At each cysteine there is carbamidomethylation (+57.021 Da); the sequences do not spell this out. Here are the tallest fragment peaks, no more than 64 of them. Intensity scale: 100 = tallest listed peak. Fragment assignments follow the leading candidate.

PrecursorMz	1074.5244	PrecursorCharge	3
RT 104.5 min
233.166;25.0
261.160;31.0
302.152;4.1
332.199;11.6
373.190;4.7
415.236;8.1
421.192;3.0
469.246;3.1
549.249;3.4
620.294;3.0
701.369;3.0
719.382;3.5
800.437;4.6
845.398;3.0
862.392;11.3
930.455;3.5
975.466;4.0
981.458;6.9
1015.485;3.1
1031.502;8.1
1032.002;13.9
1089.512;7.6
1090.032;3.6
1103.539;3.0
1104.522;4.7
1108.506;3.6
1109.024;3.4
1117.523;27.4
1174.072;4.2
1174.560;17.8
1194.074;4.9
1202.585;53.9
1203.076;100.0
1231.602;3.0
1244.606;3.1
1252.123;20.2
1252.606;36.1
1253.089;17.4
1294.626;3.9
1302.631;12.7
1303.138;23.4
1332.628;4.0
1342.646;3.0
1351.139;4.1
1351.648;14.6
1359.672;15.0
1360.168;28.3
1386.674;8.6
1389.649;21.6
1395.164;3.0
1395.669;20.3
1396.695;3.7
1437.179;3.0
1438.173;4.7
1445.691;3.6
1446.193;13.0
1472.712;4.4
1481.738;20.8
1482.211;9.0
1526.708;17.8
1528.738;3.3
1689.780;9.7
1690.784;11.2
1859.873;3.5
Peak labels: y3 (421.19), y4 (549.25), y5 (620.29), y7 (862.39), y8 (975.47), y9 (1103.54), y10 (1231.60), y11 (1332.63), y12 (1389.65), y13 (1526.71), y14 (1689.78), y14^2 (845.40), y16 (1859.87), y16^2 (930.46), y18^2 (1031.50), y20^2 (1117.52), y21^2 (1174.07), y22^2 (1202.59), y23^2 (1252.12), y24^2 (1302.63), y25^2 (1359.67), y26^2 (1395.16), y27^2 (1445.69), b2 (261.16), b3 (332.20), b7 (719.38), y20-H2O^2 (1108.51), y20-NH3^2 (1109.02), y22-NH3^2 (1194.07), y25-NH3^2 (1351.14), y26-NH3^2 (1386.67), y27-NH3^2 (1437.18), y28-NH3^2 (1472.71), b4-H2O (415.24), b7-H2O (701.37), b8-H2O (800.44), b13-NH3 (1244.61), a2 (233.17), y18^2 iso1 (1032.00), y22^2 iso1 (1203.08), y24^2 iso1 (1303.14), y25^2 iso1 (1360.17), y14 iso1 (1690.78)
Best match: LFATANTVGLGDTTGLYHGTQQINQAQMDR [0.98]
PTMs: none; Chemical formula: C137H217N41O47S; Calculated mass: 3220.5571 Da; Backbone bonds with an ion: 22 of 29; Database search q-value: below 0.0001; Order taken from the database: L1-F2, G11-D12, G15-L16, N24-Q25, M28-R30

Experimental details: The digesting enzyme was trypsin. Instrument | Q Exactive.